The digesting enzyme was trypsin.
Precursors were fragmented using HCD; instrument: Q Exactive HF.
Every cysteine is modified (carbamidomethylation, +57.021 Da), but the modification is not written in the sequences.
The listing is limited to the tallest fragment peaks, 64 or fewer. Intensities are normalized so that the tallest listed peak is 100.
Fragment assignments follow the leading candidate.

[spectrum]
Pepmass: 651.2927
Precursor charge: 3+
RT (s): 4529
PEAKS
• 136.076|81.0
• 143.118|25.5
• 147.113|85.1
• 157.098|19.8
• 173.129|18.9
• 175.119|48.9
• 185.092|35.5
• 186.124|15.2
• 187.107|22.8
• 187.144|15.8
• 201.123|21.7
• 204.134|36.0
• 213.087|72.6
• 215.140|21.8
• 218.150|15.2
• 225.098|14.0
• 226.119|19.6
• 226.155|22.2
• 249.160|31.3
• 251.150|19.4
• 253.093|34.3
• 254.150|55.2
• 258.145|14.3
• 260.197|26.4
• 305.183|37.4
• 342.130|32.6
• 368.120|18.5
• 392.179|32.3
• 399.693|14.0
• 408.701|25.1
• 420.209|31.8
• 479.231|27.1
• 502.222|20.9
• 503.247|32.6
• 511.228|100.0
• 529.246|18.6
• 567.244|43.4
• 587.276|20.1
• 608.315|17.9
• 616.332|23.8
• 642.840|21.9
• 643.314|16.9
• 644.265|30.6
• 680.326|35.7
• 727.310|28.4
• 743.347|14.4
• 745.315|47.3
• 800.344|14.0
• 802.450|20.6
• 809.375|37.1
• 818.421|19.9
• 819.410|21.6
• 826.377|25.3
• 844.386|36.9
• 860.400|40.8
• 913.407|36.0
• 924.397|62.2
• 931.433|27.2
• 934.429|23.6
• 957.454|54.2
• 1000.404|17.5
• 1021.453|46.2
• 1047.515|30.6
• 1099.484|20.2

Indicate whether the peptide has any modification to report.
Yes. Reportable: oxidation on M13.

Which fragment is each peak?
147.113 → y1 +K
218.150 → y2 +A
305.183 → y3 +S
420.209 → y4 +D
567.244 → y5 +M[Oxidation]
680.326 → y6 +L
809.375 → y7 +E
924.397 → y8 +D
1021.453 → y9 +P
511.228 → y9++
392.179 → b3 +LYD
529.246 → b4 +H
644.265 → b5 +D
745.315 → b6 +T
844.386 → b7 +V
201.123 → y2-NH3
503.247 → y5-CH4SO
616.332 → y6-CH4SO
860.400 → y8-CH4SO
957.454 → y9-CH4SO
479.231 → y9-CH4SO++
502.222 → y9-H2O++
727.310 → b6-H2O
826.377 → b7-H2O
913.407 → b8-H2O
249.160 → a2
157.098 → int SP-CO
185.092 → int SP
187.107 → int VS
213.087 → int PD
225.098 → int DH-CO
253.093 → int DH
342.130 → int PDE
368.120 → int DHD
136.076 → imm Y

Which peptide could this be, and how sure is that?
- LYDHDTVSPDELM[Oxidation]DSAK - confident

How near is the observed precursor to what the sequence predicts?
m/z calculated: 651.2912. Resulting error: +2.3 ppm.